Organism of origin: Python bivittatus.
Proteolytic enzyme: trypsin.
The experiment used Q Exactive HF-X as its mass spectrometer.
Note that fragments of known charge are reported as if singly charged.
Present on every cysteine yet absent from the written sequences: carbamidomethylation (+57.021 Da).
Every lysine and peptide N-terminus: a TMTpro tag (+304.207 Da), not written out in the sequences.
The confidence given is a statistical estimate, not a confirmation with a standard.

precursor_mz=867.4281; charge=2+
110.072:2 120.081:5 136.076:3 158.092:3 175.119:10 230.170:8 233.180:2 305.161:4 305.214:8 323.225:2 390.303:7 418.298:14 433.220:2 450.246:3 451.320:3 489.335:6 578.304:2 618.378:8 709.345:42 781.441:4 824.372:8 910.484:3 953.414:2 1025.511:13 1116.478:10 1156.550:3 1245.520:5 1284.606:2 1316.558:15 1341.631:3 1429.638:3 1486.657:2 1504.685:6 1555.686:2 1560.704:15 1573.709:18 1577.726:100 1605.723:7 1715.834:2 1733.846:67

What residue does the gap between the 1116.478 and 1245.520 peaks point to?
The residue matching the gap of 129.042 is glutamate (E), residue mass 129.043.

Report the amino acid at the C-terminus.
Arginine (R)

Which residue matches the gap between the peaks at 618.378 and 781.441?
The gap amounts to 163.063; the matching residue is tyrosine (Y) at residue mass 163.063.

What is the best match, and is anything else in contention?
LAEYEDMQGAFR
Confidence in the match: high, 99%

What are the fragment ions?
120.081: imm F, 136.076: imm Y, 158.092: y1-NH3, 175.119: y1, 305.161: y2-NH3, 305.214: intact tag, 390.303: a1, 418.298: b1, 433.220: y4-NH3, 450.246: y4, 489.335: b2, 578.304: y5, 618.378: b3, 709.345: y6, 781.441: b4, 824.372: y7, 910.484: b5, 953.414: y8, 1025.511: b6, 1116.478: y9, 1156.550: b7, 1245.520: y10, 1284.606: b8, 1316.558: y11, 1341.631: b9, 1733.846: precursor